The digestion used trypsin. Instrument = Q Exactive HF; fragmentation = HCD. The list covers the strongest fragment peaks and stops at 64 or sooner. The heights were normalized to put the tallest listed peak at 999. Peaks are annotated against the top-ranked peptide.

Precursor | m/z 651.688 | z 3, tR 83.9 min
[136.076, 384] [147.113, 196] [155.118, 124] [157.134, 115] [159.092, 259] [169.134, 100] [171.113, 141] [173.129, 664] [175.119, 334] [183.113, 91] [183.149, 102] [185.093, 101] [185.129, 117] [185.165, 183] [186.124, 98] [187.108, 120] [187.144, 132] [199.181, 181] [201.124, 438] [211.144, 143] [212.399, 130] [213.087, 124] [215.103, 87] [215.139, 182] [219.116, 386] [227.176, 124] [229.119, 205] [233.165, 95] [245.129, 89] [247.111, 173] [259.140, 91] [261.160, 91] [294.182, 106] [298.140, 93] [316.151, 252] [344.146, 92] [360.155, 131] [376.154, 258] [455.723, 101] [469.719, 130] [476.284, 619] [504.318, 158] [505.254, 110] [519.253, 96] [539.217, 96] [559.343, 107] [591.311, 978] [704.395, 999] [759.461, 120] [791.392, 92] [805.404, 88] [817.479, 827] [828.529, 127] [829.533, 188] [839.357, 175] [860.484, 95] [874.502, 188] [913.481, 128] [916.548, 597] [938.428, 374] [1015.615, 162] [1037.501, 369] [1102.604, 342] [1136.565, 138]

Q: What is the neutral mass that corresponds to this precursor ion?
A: The calculation (m/z − 1.00728) × 3 returns 1952.042 Da.

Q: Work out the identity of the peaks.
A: 175.119 y1, 476.284 y4, 591.311 y5, 704.395 y6, 817.479 y7, 916.548 y8, 1015.615 y9, 247.111 b2, 376.154 b3, 539.217 b4, 839.357 b7, 938.428 b8, 469.719 b8^2+, 1037.501 b9, 519.253 b9^2+, 1136.565 b10, 259.140 y2-17, 186.124 y3-18^2+, 183.113 b2-64, 219.116 a2, 173.129 int SI-28, 187.108 int DV-28, 187.144 int IT-28, 199.181 int LL-28, 201.124 int SI, 215.103 int DV, 215.139 int IT, 227.176 int LL, 229.119 int VE, 298.140 int LDS-18, 316.151 int LDS, 136.076 imm(Y)

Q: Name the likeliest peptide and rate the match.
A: M[+15.9949]VEYGKDVVVLLDSITR (confidence 0.99)

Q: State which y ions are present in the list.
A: y1, y4, y5, y6, y7, y8 and y9.

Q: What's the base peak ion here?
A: m/z 704.395 is due to y6, that is, the last 6 residues (LDSITR), charge 1+.